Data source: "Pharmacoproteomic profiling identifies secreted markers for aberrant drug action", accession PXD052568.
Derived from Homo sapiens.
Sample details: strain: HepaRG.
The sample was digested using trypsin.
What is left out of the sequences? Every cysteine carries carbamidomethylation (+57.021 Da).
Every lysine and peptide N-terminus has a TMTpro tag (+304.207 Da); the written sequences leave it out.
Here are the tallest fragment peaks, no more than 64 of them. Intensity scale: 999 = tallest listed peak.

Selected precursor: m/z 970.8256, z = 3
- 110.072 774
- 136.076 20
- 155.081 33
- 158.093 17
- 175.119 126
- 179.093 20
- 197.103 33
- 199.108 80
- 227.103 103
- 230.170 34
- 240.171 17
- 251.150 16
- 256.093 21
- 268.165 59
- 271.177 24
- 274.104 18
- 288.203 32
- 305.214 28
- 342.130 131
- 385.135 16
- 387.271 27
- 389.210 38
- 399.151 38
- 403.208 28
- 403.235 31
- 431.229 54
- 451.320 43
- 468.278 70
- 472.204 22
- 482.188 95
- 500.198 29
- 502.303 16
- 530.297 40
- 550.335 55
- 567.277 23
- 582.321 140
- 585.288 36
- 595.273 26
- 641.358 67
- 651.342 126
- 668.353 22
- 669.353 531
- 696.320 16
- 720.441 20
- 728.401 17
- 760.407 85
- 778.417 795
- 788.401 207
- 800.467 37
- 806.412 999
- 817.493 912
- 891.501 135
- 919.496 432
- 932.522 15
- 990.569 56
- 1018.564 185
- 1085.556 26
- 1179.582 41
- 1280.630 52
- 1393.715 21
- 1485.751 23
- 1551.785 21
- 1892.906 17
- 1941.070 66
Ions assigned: {"175.12": "y1 +R", "288.20": "y2 +L", "387.27": "y3 +V", "550.34": "y4 +Y", "720.44": "y6 +GI", "817.49": "y7 +P", "932.52": "y8 +D", "1179.58": "y10 +CS", "1280.63": "y11 +T", "1393.72": "y12 +L", "1551.79": "y14 +GT", "1892.91": "y17 +PED", "468.28": "b1 +Y", "582.32": "b2 +N", "669.35": "b3 +S", "806.41": "b4 +H", "919.50": "b5 +L", "1018.56": "b6 +V", "158.09": "y1-17", "271.18": "y2-17", "800.47": "y7-17", "651.34": "b3-18", "788.40": "b4-18", "641.36": "a3", "778.42": "a4", "891.50": "a5", "990.57": "a6", "155.08": "int(PG)", "199.11": "int(PE-28)", "227.10": "int(PE)", "251.15": "int(HL)", "256.09": "int(DGT-18)", "268.17": "int(PGI)", "274.10": "int(DGT)", "342.13": "int(PED)", "399.15": "int(PEDG)", "431.23": "int(PGIY)", "500.20": "int(PEDGT)", "530.30": "int(PGIYV)", "110.07": "Imm-H", "136.08": "Imm-Y", "305.21": "tag ion"}
Proposed peptide: YNSHLVPEDGTLTCSDPGIYVLR
How sure: high, 99%
Other possibilities: none
Elemental formula: C122[13C]7H201N31[15N]2O41S
Calculated mass: 2909.4554 Da
Share of listed intensity explained: 90%
Backbone bonds with an ion: 17 of 22
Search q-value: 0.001
From protein: SEC14-like protein 2 (SEC14L2, O76054)
Protein positions: 342-364